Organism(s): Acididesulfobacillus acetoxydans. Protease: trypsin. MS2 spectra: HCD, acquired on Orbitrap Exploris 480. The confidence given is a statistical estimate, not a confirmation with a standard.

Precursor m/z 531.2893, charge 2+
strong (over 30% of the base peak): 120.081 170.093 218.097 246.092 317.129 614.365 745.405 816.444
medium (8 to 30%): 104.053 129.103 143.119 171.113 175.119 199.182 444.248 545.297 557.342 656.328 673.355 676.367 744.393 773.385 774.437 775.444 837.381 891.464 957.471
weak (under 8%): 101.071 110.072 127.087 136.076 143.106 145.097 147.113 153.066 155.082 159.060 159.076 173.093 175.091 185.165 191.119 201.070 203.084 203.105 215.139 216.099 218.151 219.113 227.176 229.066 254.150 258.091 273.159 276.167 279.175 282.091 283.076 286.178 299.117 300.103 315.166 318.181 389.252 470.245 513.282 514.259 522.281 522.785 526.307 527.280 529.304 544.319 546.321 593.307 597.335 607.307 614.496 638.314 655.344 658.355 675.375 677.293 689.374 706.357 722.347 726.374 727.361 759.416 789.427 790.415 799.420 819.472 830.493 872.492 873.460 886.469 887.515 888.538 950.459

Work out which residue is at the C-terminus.
Lysine, symbol K.

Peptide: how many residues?
Peptide length = 10 residues.

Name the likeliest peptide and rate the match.
GLFAQTPEAK (0.99)

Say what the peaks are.
Imm-F (120.081) | a2 (143.119) | y7 (744.393) | y4 (444.248) | y5 (545.297) | y8 (891.464) | y6 (673.355) | y6-NH3 (656.328) | b2 (171.113) | y1-H2O (129.103) | b3 (318.181) | y2 (218.151) | y6-H2O (655.344) | Imm-Q (101.071) | y1 (147.113) | y7-H2O (726.374) | y7-NH3 (727.361) | parent-H2O++ iso1 (522.785) | y5-H2O (527.280) | parent-H2O++ (522.281) | y8-H2O (873.460)
Likely also present: NMAMGPALTR [z=2] - y1 (175.119) | b2 (246.092) | y2 (276.167) | b3 (317.129) | y3 (389.252) | y5 (557.342) | y6 (614.365) | y7 (745.405) | y8 (816.444)